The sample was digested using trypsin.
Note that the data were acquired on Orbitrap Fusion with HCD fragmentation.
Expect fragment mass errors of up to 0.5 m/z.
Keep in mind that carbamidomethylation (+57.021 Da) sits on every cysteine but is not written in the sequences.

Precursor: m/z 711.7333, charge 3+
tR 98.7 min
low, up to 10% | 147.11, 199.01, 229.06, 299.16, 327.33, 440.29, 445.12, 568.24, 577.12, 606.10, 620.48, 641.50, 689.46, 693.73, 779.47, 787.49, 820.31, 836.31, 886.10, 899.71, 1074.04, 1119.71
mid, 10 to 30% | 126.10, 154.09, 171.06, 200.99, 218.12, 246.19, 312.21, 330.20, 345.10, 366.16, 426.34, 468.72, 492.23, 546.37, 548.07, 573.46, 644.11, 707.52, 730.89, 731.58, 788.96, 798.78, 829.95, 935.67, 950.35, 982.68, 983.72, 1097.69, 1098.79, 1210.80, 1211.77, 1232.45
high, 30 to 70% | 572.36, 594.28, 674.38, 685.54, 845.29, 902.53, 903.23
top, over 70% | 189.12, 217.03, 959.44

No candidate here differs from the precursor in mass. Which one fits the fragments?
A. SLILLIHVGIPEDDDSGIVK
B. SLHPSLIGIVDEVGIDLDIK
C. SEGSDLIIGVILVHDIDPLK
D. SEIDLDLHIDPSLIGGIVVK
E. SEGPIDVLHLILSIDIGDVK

Answer: D, SEIDLDLHIDPSLIGGIVVK. Ion types: b and y; matched: 6 for A, 4 for B, 5 for C, 20 for D and 5 for E.

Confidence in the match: secure, 99%
Matched peaks: 147.11 = y1, 189.12 = a2, 199.01 = b2-18, 217.03 = b2, 246.19 = y2, 312.21 = b3-18, 327.33 = y3-18, 330.20 = b3, 440.29 = y4-18, 445.12 = b4, 492.23 = y10^2, 572.36 = y6, 573.46 = y6+i, 606.10 = y12^2, 674.38 = y13^2, 685.54 = y7, 730.89 = y14^2, 779.47 = y15-18^2, 788.96 = y15^2, 845.29 = y16^2, 886.10 = b17-18^2, 902.53 = y17^2, 935.67 = b18-18^2, 959.44 = y18^2, 982.68 = y10, 983.72 = y10+i, 1097.69 = y11, 1210.80 = y12